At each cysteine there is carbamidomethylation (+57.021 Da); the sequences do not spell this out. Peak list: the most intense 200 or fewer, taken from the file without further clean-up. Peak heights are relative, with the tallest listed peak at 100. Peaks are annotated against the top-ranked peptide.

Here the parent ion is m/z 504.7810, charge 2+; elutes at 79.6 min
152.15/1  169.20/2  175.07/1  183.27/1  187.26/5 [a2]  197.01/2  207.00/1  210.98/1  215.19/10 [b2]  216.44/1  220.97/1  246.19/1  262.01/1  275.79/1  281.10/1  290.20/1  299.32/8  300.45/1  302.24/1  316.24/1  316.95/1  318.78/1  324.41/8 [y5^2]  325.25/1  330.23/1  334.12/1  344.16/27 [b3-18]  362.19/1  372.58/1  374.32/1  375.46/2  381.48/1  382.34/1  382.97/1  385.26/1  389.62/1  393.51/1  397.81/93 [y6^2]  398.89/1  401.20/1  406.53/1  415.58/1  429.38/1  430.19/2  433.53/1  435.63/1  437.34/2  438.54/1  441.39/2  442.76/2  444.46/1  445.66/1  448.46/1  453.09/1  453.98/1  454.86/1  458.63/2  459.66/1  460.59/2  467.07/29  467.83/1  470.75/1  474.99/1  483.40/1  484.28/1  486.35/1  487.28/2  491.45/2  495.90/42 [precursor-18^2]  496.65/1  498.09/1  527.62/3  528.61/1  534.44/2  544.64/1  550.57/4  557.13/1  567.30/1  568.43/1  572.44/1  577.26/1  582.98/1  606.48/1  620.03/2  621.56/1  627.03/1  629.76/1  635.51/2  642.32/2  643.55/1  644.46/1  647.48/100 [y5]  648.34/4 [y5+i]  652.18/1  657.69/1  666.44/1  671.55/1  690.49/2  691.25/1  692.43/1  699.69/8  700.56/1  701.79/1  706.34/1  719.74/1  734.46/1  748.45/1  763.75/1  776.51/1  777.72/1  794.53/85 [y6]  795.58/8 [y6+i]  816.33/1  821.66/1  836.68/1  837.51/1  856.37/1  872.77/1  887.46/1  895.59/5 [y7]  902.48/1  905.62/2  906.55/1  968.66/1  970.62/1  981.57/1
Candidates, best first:
#1 LTFPIFDR - confident, 99%
Chemical formula: C49H73N11O12 | Error: +3.4 ppm | Share of listed intensity explained: 73% | Bonds covered: 3 of 7 | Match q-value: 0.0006 | Measured neutral mass: 1007.547 Da | Order not shown by the fragments: P4-R8

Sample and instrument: Recorded for this sample: material: root nodule bacteroids. Enzyme used for proteolysis: trypsin. Acquisition details: instrument LTQ Orbitrap, fragmentation CID. MS2 resolution: low (0.5 m/z tolerance).